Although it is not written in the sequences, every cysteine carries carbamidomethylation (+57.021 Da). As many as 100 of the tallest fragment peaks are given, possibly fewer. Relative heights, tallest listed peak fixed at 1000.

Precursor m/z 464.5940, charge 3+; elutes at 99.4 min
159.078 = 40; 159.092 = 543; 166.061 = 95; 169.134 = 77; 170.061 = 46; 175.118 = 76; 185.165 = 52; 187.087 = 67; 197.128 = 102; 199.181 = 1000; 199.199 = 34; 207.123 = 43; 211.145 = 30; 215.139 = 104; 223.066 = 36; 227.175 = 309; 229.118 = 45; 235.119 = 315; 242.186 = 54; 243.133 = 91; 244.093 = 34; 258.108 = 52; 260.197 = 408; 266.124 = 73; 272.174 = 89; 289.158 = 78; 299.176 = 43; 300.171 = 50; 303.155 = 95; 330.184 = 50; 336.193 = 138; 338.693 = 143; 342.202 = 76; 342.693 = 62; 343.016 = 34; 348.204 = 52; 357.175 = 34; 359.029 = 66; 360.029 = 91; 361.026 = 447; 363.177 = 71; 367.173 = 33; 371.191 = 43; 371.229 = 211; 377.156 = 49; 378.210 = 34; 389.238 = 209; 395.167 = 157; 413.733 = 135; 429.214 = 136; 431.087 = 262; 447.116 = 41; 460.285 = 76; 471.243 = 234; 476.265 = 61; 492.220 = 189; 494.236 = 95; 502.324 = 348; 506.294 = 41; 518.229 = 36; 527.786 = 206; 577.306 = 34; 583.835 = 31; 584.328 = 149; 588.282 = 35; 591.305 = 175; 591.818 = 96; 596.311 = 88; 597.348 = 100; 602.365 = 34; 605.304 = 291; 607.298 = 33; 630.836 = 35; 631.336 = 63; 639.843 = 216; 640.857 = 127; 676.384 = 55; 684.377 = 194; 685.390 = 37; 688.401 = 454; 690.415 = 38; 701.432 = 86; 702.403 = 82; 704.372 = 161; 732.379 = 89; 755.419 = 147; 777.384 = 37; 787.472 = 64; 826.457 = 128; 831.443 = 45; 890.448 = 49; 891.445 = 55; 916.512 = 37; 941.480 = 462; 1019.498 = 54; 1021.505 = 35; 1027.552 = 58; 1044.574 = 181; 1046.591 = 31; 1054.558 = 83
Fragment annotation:
  260.197 y2
  389.238 y3
  502.324 y4
  688.401 y5
  787.472 y6
  916.512 y7
  1044.574 y8
  639.843 y10 2+
  211.145 b2
  348.204 b3
  476.265 b4
  605.304 b5
  303.155 b5 2+
  704.372 b6
  890.448 b7
  242.186 y2-H2O
  371.229 y3-H2O
  336.193 y5-NH3 2+
  1027.552 y8-NH3
  630.836 y10-H2O 2+
  631.336 y10-NH3 2+
  588.282 b5-NH3
  577.306 a5
  357.175 internal QEV
  363.177 internal PHQ
  377.156 internal HQE-H2O
  395.167 internal HQE
  429.214 internal WLE
  492.220 internal PHQE
  494.236 internal HQEV
  159.092 W immonium
  891.445 b7 isotope
Matches:
  LPHQEVWLELK [0.99]
Modifications: none
Elemental formula: C66H102N16O17
Precursor error: -0.5 ppm
Bonds covered: 9 of 10
From protein: Methylthioribose-1-phosphate isomerase (mtnA, O67879)
Precursor neutral mass: 1390.760 Da
Probable second peptide in the scan: IILIDAASHATLR, charge 3, m/z 465.28; its peaks: y1 175.118, b2 227.175, y4 460.285, y5 597.348, y6 684.377, y7 755.419, y8 826.457, y9 941.480, y10 1054.558

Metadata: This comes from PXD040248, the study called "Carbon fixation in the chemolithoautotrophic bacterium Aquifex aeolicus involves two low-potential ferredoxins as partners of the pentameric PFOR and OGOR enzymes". Sample from Aquifex aeolicus. Sample conditions: strain: VF5; material: cells; medium: SME mineral medium with H2/CO2 and thiosulfate; time: late exponential phase; extract: soluble fraction. Proteolysis was carried out with trypsin. Tandem mass spectra were obtained on Q Exactive by means of HCD fragmentation.